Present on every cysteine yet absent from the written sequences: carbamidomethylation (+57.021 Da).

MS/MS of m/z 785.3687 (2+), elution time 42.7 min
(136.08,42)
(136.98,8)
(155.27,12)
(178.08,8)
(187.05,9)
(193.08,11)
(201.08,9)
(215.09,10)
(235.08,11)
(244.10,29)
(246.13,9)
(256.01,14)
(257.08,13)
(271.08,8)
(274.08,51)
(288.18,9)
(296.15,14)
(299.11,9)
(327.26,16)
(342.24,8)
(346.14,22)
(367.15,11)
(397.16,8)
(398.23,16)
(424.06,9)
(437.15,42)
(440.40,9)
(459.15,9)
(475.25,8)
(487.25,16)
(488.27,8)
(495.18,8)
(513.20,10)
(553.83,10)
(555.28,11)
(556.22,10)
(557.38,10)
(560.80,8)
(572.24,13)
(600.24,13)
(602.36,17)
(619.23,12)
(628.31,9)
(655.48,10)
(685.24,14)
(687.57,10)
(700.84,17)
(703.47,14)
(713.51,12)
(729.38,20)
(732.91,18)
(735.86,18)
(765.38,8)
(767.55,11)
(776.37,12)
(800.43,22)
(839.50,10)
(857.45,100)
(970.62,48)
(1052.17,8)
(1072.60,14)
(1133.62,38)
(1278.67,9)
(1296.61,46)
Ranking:
1. LCYYIGATDDAATK[Label:13C(6)15N(2)] [very high, 99%]
Mods: a heavy SILAC label on K14
Elemental formula: C62[13C]6H104N14[15N]2O24S
Intensity explained: 51%
Backbone bonds with an ion: 11 of 13
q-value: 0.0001
From protein: Mesencephalic astrocyte-derived neurotrophic factor (MANF, P55145)
Location: 74-87
Peak labels:
imm(Y) 136.08
y(1) 155.27
a(2) 246.13
b(2) 274.08
y(3) 327.26
y(4) 398.23
b(3) 437.15
y(5)-18 495.18
y(5) 513.20
a(4) 572.24
b(4) 600.24
y(6) 628.31
y(7) 729.38
prec-18^2 776.37
y(8) 800.43
y(9) 857.45
y(10) 970.62
y(11) 1133.62
y(12)-18 1278.67
y(12) 1296.61

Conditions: The sample was sourced from Homo sapiens. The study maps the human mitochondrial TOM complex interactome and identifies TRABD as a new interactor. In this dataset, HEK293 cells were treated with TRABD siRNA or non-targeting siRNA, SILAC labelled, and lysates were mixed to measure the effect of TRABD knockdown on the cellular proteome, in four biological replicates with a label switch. The sample: strain: HEK293 Flp-In T-REx; material: whole cell lysate; medium: SILAC DMEM high glucose with 10% dialyzed FBS; time: 72 h after siRNA transfection; silac mix: TRABD siRNA versus non-targeting siRNA. Cleavage enzyme: trypsin. Instrument: Orbitrap Ascend, HCD. Fragment m/z values are accurate only to about 0.5.